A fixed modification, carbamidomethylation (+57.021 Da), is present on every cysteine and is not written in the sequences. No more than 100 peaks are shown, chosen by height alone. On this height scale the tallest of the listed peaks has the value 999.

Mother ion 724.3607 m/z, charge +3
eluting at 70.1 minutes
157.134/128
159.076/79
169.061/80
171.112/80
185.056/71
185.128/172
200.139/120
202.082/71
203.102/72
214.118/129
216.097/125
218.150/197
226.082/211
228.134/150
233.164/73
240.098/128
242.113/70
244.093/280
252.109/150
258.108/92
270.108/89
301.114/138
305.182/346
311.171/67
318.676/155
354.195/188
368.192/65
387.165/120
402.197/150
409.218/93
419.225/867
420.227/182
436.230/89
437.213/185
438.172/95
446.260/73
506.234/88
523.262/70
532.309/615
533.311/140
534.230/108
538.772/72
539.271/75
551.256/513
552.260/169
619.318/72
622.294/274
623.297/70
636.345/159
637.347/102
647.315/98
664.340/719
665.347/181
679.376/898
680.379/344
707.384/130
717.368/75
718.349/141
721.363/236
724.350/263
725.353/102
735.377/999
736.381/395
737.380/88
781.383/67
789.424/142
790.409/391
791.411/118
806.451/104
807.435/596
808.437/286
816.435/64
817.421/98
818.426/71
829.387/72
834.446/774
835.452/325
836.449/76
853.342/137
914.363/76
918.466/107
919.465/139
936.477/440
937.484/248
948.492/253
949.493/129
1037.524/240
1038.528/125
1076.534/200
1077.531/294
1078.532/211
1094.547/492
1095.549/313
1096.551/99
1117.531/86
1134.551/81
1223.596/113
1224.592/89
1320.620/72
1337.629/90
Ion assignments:
m/z 218.150: y2
m/z 305.182: y3
m/z 419.225: y4
m/z 532.309: y5
m/z 679.376: y6
m/z 807.435: y7
m/z 936.477: y8
m/z 1037.524: y9
m/z 1094.547: y10
m/z 1223.596: y11
m/z 1337.629: y12
m/z 171.112: b2
m/z 437.213: b4
m/z 551.256: b5
m/z 664.340: b6
m/z 735.377: b7
m/z 368.192: b7^2
m/z 834.446: b8
m/z 948.492: b9
m/z 1077.531: b10
m/z 539.271: b10^2
m/z 1134.551: b11
m/z 200.139: y2-18
m/z 402.197: y4-17
m/z 789.424: y7-18
m/z 790.409: y7-17
m/z 918.466: y8-18
m/z 1076.534: y10-18
m/z 538.772: y10-18^2
m/z 534.230: b5-17
m/z 647.315: b6-17
m/z 717.368: b7-18
m/z 816.435: b8-18
m/z 817.421: b8-17
m/z 1117.531: b11-17
m/z 409.218: a4
m/z 523.262: a5
m/z 636.345: a6
m/z 707.384: a7
m/z 806.451: a8
m/z 157.134: internal IA-28
m/z 159.076: internal GT
m/z 185.128: internal IA
m/z 202.082: internal NS
m/z 214.118: internal VN
m/z 216.097: internal NE-28
m/z 226.082: internal NE-18
m/z 228.134: internal NI
m/z 240.098: internal EQ-18
m/z 244.093: internal NE
m/z 252.109: internal HN
m/z 258.108: internal EQ
m/z 301.114: internal NEG
m/z 436.230: internal HNIA
m/z 438.172: internal GEHN
m/z 420.227: y4 iso1
m/z 533.311: y5 iso1
m/z 552.260: b5 iso1
m/z 637.347: a6 iso1
m/z 665.347: b6 iso1
m/z 680.379: y6 iso1
m/z 736.381: b7 iso1
m/z 737.380: b7 iso2
m/z 791.411: y7-17 iso1
m/z 808.437: y7 iso1
m/z 818.426: b8-17 iso1
m/z 835.452: b8 iso1
m/z 836.449: b8 iso2
m/z 937.484: y8 iso1
m/z 949.493: b9 iso1
m/z 1038.528: y9 iso1
m/z 1078.532: b10 iso1
m/z 1095.549: y10 iso1
m/z 1096.551: y10 iso2
m/z 1224.592: y11 iso1
Proposed sequence: LGEHNIAVNEGTEQFINSAK
Posterior probability: 0.99
Could also be: nothing close
Formula: C93H147N27O33
Share of listed intensity explained: 86%
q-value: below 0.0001
Precursor neutral mass: 2170.060 Da
Residues the ladder does not order: L1-G2, E3-H4, A19-K20

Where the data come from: Derived from Dicentrarchus labrax. Recorded for this sample: material: liver; time: 85 days of feeding. Protein cleavage by trypsin. MS instrument: Q Exactive.